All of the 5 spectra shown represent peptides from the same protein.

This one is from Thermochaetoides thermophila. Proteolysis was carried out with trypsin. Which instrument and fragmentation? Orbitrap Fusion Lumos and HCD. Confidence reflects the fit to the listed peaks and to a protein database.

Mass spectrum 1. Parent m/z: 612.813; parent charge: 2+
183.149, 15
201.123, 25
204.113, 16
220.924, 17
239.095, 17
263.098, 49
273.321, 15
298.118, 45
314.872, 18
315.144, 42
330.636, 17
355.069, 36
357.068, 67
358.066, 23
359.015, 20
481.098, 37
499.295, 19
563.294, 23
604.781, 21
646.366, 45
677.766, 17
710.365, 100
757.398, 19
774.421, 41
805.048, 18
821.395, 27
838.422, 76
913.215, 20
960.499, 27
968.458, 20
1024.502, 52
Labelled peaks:
ion	m/z
y4	563.294
y5 +F	710.365
y6 +Q	838.422
y7 +W	1024.502
b2 +SI	201.123
y4-CH4SO	499.295
y5-CH4SO	646.366
y6-CH4SO	774.421
y6-NH3	821.395
y7-CH4SO	960.499
b6-H2O	757.398
Best match: SIWQFLM[+15.9949]QR
P(correct): 0.99

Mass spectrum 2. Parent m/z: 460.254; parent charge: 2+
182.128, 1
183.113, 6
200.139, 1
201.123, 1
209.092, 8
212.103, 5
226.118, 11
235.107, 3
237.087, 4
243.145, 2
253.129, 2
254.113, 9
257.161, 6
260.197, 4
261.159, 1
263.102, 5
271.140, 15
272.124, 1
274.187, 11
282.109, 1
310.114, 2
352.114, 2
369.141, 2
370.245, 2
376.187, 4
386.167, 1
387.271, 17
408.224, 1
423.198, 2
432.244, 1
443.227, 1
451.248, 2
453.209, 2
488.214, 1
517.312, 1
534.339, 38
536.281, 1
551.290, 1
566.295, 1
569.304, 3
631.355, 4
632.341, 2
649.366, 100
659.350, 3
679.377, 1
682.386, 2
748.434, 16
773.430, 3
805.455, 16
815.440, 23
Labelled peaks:
ion	m/z
y2 +VR	274.187
y3 +I	387.271
y4 +F	534.339
y5 +D	649.366
y6 +V	748.434
y7 +G	805.455
b3 +NGV	271.140
b4 +D	386.167
y2-NH3	257.161
y3-NH3	370.245
y4-NH3	517.312
y5-H2O	631.355
y5-NH3	632.341
b3-H2O	253.129
b3-NH3	254.113
b4-NH3	369.141
a3	243.145
precursor-H2O++	451.248
DF-CO internal	235.107
FI internal	261.159
DF internal	263.102
GVD internal	272.124
DFI internal	376.187
Best match: NGVDFIVR
P(correct): 0.99

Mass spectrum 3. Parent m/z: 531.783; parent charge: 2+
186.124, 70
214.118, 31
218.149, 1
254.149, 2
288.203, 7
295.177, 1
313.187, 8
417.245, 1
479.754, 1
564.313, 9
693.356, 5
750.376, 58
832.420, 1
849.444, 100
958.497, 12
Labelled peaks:
ion	m/z
y2 +LR	288.203
y3 +E	417.245
y4 +F	564.313
y5 +E	693.356
y6 +G	750.376
y7 +V	849.444
b2 +NV	214.118
b3 +V	313.187
y7-NH3	832.420
b3-H2O	295.177
a2	186.124
Best match: NVVGEFELR
P(correct): 0.99

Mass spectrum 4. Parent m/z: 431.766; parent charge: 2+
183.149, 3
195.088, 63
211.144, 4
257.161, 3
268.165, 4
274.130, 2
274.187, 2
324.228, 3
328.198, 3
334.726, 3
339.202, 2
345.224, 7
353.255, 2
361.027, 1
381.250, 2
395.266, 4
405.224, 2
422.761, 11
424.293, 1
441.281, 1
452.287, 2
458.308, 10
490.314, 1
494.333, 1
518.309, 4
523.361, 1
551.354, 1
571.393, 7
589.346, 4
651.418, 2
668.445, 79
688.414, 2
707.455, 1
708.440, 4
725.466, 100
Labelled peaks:
ion	m/z
y2 +VR	274.187
y3 +A	345.224
y4 +I	458.308
y5 +L	571.393
y6 +P	668.445
y6++	334.726
y7 +G	725.466
b2 +HG	195.088
b4 +PL	405.224
b5 +I	518.309
b6 +A	589.346
b7 +V	688.414
y2-NH3	257.161
y3-NH3	328.198
y4-NH3	441.281
y6-NH3	651.418
y7-NH3	708.440
b3-H2O	274.130
a5	490.314
precursor-H2O++	422.761
PL-CO internal	183.149
PL internal	211.144
GPL internal	268.165
PLI internal	324.228
GPLI internal	381.250
PLIA internal	395.266
PLIAV internal	494.333
Best match: HGPLIAVR
P(correct): 0.99

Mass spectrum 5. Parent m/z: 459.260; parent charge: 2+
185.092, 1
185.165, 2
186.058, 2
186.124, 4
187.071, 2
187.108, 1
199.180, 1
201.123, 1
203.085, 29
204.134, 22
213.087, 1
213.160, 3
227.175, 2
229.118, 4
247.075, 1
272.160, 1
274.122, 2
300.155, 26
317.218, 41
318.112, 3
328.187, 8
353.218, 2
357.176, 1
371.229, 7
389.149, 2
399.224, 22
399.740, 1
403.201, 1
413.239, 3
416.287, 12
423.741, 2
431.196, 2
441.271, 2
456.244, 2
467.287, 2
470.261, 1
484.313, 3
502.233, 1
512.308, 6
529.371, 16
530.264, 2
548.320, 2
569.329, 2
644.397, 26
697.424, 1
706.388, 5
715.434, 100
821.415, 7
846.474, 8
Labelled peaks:
ion	m/z
y2 +GK	204.134
y3 +L	317.218
y4 +V	416.287
y5 +L	529.371
y6 +D	644.397
y7 +A	715.434
y8 +M	846.474
y8++	423.741
b2 +AM	203.085
b3 +A	274.122
b4 +D	389.149
b5 +L	502.233
y2-H2O	186.124
y2-NH3	187.108
y7-H2O	697.424
LV-CO internal	185.165
AD internal	187.071
DL-CO internal	201.123
LV internal	213.160
DL internal	229.118
ADL internal	300.155
MAD internal	318.112
DLV internal	328.187
ADLV internal	399.224
MADL internal	431.196
DLVL internal	441.271
Best match: AMADLVLGK
P(correct): 0.99

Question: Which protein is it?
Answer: FAD-dependent oxidoreductase 2 FAD-binding domain-containing protein (CTHT_0020680, G0S3E1, Chaetomium thermophilum).

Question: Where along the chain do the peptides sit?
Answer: NVVGEFELR (212-220), SIWQFLMQR (374-382), NGVDFIVR (398-405), HGPLIAVR (484-491), AMADLVLGK (560-568).

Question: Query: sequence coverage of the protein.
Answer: Together they cover 43 out of 570 residues (8%).